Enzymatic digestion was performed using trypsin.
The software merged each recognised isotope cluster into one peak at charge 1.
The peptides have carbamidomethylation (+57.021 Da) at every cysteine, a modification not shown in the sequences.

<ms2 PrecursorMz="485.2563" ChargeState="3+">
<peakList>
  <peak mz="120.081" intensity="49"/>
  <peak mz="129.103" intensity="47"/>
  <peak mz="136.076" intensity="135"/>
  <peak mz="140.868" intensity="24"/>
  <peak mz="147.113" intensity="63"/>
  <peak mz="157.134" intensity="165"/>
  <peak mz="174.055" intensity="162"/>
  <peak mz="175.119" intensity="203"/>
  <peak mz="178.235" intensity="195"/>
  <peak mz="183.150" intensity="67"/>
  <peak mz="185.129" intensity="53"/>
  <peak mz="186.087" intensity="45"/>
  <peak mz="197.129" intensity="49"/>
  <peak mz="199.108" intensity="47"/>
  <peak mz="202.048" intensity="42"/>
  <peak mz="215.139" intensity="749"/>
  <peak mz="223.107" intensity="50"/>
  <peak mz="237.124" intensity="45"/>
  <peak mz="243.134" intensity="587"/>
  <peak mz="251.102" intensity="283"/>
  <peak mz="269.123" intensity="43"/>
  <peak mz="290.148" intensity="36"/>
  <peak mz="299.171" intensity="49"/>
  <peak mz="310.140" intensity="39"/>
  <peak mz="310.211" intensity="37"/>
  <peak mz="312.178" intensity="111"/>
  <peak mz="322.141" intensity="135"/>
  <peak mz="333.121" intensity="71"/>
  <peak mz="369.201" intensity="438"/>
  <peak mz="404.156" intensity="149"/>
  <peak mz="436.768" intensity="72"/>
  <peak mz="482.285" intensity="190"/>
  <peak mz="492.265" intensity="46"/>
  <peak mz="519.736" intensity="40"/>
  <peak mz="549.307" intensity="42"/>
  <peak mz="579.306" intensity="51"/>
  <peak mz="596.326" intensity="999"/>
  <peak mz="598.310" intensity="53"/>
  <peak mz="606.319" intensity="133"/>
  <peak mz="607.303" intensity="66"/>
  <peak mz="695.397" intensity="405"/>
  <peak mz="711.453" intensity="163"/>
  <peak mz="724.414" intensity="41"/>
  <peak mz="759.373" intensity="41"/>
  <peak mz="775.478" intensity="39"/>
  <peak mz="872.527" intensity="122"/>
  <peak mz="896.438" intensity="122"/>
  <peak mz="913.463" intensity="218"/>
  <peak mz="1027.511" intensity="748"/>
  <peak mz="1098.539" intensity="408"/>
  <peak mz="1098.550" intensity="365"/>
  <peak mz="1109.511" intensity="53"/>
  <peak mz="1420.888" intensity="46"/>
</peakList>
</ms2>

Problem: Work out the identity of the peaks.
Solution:
- y1 +R, 175.119
- y2 +H, 312.178
- y3 +G, 369.201
- y4 +L, 482.285
- y5 +N, 596.326
- y6 +V, 695.397
- y7 +W[+31.9898], 913.463
- y8 +N, 1027.511
- y9 +A, 1098.539
- y10(2+) +I, 606.319
- b2 +LE, 243.134
- b6, 759.373
- y5-NH3, 579.306
- y7-NH3, 896.438
- a2, 215.139
- internal-IA-CO, 157.134
- internal-IA, 185.129
- internal-AN, 186.087
- internal-IAN, 299.171
- internal-NW[+31.9898], 333.121
- internal-ANW[+31.9898], 404.156

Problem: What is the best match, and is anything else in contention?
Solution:
  LEIANW[+31.9898]VNLGHR (confidence 90%)

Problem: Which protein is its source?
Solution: methenyltetrahydrofolate cyclohydrolase (LOC113503426, A0A7E5WKH7, Trichoplusia ni), residues 53 to 64.

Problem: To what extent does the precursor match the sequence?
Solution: Theoretical m/z = 485.2564, thus error = -0.2 ppm.

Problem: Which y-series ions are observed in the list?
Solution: y1, y2, y3, y4, y5, y6, y7, y8, y9 and y10.

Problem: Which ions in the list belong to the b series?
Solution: b2 and b6.